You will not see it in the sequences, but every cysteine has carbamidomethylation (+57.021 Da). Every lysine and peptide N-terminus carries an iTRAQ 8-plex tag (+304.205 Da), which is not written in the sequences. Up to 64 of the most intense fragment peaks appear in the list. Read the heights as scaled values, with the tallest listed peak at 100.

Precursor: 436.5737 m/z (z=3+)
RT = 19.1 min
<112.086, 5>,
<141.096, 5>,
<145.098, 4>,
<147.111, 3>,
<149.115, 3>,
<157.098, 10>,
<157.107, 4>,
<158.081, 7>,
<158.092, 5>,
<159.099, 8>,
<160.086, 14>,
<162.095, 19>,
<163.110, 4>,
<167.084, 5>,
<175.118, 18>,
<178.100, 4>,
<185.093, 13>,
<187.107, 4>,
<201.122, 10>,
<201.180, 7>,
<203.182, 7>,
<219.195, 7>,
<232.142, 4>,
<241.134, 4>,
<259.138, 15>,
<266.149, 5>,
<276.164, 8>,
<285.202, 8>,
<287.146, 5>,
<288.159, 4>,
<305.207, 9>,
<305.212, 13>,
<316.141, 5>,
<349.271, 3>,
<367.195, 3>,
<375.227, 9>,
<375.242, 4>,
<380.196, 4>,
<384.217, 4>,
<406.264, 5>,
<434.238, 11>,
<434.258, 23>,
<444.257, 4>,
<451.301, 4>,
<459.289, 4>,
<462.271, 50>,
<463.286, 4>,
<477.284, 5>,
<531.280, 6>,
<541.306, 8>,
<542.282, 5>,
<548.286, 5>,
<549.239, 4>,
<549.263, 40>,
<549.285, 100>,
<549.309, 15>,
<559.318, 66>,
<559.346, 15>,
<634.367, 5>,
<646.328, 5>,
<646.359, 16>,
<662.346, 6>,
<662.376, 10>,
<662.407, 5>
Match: EDLSPSVTR (confident)
Modifications: only the fixed ones
Error: -3.3 ppm
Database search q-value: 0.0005
Protein: Nidogen 1 (NID1, A0ABI7YTU5)
Protein positions: 124-132
Protein's organism: Felis catus
Interpreted peaks:
<112.086, 5> R-17 immonium,
<141.096, 5> none,
<145.098, 4> none,
<147.111, 3> none,
<149.115, 3> none,
<157.098, 10> internal SP-28,
<157.107, 4> none,
<158.081, 7> none,
<158.092, 5> y1-17,
<159.099, 8> none,
<160.086, 14> none,
<162.095, 19> none,
<163.110, 4> none,
<167.084, 5> internal SP-18,
<175.118, 18> y1,
<178.100, 4> none,
<185.093, 13> internal SP,
<187.107, 4> internal SV,
<201.122, 10> none,
<201.180, 7> none,
<203.182, 7> none,
<219.195, 7> none,
<232.142, 4> none,
<241.134, 4> none,
<259.138, 15> y2-17,
<266.149, 5> none,
<276.164, 8> y2,
<285.202, 8> none,
<287.146, 5> none,
<288.159, 4> internal SVT,
<305.207, 9> none,
<305.212, 13> none,
<316.141, 5> none,
<349.271, 3> none,
<367.195, 3> none,
<375.227, 9> none,
<375.242, 4> y3,
<380.196, 4> none,
<384.217, 4> none,
<406.264, 5> a1,
<434.238, 11> none,
<434.258, 23> b1,
<444.257, 4> y4-18,
<451.301, 4> none,
<459.289, 4> none,
<462.271, 50> y4,
<463.286, 4> none,
<477.284, 5> none,
<531.280, 6> b2-18,
<541.306, 8> y5-18,
<542.282, 5> none,
<548.286, 5> none,
<549.239, 4> none,
<549.263, 40> none,
<549.285, 100> b2,
<549.309, 15> none,
<559.318, 66> y5,
<559.346, 15> none,
<634.367, 5> a3,
<646.328, 5> none,
<646.359, 16> y6,
<662.346, 6> none,
<662.376, 10> b3,
<662.407, 5> none

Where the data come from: The sample was taken from Felis catus. Conditions of this sample: time: 7 days post-infection. Enzyme used for proteolysis: trypsin. The peptides were measured on TripleTOF 5600.